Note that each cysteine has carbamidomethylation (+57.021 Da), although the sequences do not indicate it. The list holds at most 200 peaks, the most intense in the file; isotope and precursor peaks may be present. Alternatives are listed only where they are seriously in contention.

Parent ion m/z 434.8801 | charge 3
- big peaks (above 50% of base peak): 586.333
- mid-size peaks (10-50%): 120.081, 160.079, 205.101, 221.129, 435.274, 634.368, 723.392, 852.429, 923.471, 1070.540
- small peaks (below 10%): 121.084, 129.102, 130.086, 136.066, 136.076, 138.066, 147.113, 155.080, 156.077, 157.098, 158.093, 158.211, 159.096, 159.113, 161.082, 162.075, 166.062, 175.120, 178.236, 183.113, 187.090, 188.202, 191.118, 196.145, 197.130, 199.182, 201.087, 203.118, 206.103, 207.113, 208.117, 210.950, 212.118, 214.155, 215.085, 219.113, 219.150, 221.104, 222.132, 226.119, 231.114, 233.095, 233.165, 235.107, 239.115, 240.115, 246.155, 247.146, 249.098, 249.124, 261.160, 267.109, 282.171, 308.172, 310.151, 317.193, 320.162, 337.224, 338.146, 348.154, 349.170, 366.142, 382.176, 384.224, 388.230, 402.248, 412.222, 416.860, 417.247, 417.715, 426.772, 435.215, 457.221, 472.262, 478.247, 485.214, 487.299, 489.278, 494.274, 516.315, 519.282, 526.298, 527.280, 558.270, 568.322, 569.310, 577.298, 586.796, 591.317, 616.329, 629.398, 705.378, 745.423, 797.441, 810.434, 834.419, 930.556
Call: MTFAEHPSGGLR
Reliability: 0.99
Mods: none
Matched intensity: 65%
Protein match: cyclin-dependent kinase (LOC113504602, A0A7E5WR15)
Protein's organism: Trichoplusia ni
Order taken from the database: M1-T2, G9-L11
Assigned peaks:
120.081: immonium F
121.084: immonium F M+1
158.093: y1-NH3
175.120: y1
191.118: int FA-CO
201.087: int AE
205.101: a2
206.103: a2 M+1
215.085: b2-H2O
219.113: int FA
221.129: int TF-CO
222.132: int TF-CO M+1
231.114: int TF-H2O
233.095: b2
239.115: int EH-CO
249.098: int EH-H2O
249.124: int TF
267.109: int EH
320.162: int TFA
338.146: int AEH
348.154: int FAE
402.248: y4
412.222: int PSGGL
417.715: y8-H2O^2+
485.214: int FAEH
489.278: y5
568.322: y6-H2O
569.310: y6-NH3
577.298: y11-H2O^2+
586.333: y6
705.378: y7-H2O
723.392: y7
834.419: y8-H2O
852.429: y8
923.471: y9
1070.540: y10

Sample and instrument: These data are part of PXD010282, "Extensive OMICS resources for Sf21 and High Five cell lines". The study's record names Spodoptera frugiperda and Trichoplusia ni. Sample conditions: strain: High Five; material: cells; extract: tryptic peptides, high pH reversed-phase prefractionated; method: MaxQuant Andromeda peak list, HCD FTMS. The peptides come from proteins digested with trypsin. Multiply charged fragments may be listed at their singly charged m/z, since the data were charge-deconvoluted.